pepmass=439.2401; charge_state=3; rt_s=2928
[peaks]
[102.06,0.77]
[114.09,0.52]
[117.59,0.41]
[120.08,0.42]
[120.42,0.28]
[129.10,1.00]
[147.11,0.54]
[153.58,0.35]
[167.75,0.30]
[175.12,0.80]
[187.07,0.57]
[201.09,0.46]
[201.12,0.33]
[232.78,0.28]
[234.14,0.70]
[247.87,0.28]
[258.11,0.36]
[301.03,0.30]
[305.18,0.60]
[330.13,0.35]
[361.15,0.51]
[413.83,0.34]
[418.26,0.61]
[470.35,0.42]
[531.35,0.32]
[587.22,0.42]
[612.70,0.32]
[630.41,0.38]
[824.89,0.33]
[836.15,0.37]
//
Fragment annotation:
102.06: imm(E)
129.10: y1-H2O
147.11: y1
201.12: y4-NH3++
234.14: y2
258.11: int. EAG
305.18: y3
330.13: int. AEE
418.26: y4
531.35: y5
630.41: y6
Possible peptides:
  VAEEAGEVLLASK (confidence 0.99)
Mods: none | Molecular formula: C57H98N14O21 | Calculated mass: 1314.7031 Da | Cleavages seen: 6 of 12 | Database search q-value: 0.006 | Protein: Histidine biosynthesis bifunctional protein HisIE (hisI, A0A0K2G8U1) | Residues whose order the peaks leave open: V1-E7

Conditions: The analysed material came from Nitrospira moscoviensis. Sample conditions: run type: fraction series; strain: M-1; genome: NZ_CP011801.1; material: cells; medium: NOB mineral salts medium with nitrite; setting: membrane bioreactor, steady state; extract: soluble protein fraction, high pH reversed-phase fractionated; fraction: high pH fraction 2. enzyme=trypsin. Tandem mass spectra were obtained on Q Exactive.